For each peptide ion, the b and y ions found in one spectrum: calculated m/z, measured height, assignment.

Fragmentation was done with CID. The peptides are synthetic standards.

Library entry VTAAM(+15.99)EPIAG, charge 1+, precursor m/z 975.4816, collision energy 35
357.213 4 y4
486.256 3 y5
490.233 2 b5
619.276 32 b6
633.291 5 y6
704.328 5 y7
716.328 3 b7
775.365 8 y8
829.412 41 b8
900.450 100 b9

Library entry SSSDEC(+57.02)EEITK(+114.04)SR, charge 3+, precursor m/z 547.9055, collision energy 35
175.119 4 y1
262.103 7 b3
303.172 5 y4^2
359.714 6 y5^2
424.235 1 y6^2
488.757 1 y7^2
504.289 9 y3
506.173 2 b5
568.772 7 y8^2
605.337 16 y4
633.293 4 y9^2
690.783 8 b11^2
718.421 4 y5
734.323 100 y11^2
777.839 3 y12^2
847.463 1 y6
924.289 4 b8

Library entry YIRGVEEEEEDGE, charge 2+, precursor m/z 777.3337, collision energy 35
277.155 3 b2
320.109 10 y3
424.219 1 b7^2
433.256 14 b3
449.151 10 y4
488.740 1 b8^2
490.277 2 b4
553.262 10 b9^2
578.194 13 y5
589.346 37 b5
617.783 10 b10^2
639.260 10 y11^2
675.296 100 b11^2
695.802 9 y12^2
703.807 46 b12^2
707.237 15 y6
718.388 45 b6
836.279 17 y7
847.431 47 b7
965.322 16 y8
976.473 58 b8
1064.390 1 y9
1105.516 54 b9
1121.412 11 y10
1234.559 53 b10
1277.513 22 y11
1349.586 17 b11
1406.607 6 b12

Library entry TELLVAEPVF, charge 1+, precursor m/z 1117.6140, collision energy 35
344.182 2 b3
362.207 4 y3
457.266 3 b4
491.250 7 y4
556.334 13 b5
562.287 5 y5
627.371 11 b6
661.356 2 y6
756.414 100 b7
774.440 4 y7
853.467 8 b8
887.524 4 y8
952.535 33 b9
1016.566 2 y9

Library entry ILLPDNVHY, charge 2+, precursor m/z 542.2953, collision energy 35
182.081 3 y1
227.175 47 b2
340.259 29 b3
372.669 3 y6^2
429.211 50 y7^2
437.312 2 b4
451.758 5 b8^2
485.753 2 y8^2
532.251 7 y4
647.278 1 y5
744.331 100 y6
857.415 44 y7
902.509 3 b8
970.499 2 y8